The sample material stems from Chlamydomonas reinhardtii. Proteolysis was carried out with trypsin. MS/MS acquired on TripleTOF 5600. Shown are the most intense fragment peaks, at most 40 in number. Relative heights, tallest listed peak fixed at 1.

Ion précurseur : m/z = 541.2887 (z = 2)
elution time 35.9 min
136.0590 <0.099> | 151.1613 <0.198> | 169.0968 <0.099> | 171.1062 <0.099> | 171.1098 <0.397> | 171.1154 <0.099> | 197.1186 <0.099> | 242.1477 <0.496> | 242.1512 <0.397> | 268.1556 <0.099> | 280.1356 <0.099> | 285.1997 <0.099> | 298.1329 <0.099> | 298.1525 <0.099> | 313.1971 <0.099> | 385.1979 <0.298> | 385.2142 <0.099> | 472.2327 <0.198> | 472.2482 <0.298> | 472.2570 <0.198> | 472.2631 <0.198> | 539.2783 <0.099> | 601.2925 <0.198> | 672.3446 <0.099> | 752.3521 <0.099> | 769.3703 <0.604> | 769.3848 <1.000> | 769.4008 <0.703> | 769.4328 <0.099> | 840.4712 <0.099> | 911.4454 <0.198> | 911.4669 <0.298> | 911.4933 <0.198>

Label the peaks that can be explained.
| m/z | ion |
|---|---|
| 472.2482 | y4 |
| 601.2925 | y5 |
| 672.3446 | y6 |
| 769.3848 | y7 |
| 385.1979 | y7²⁺ |
| 911.4669 | y9 |
| 171.1154 | b2 |
| 242.1512 | b3 |
| 752.3521 | y7-NH3 |

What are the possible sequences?
VAAAPAEPAER, confident, 99%

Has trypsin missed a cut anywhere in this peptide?
Zero.

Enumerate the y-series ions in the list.
y4, y5, y6, y7 and y9.

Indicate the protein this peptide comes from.
Protein kinase domain-containing protein (CHLRE_10g436100v5, A0A2K3DA80), residues 790 to 800.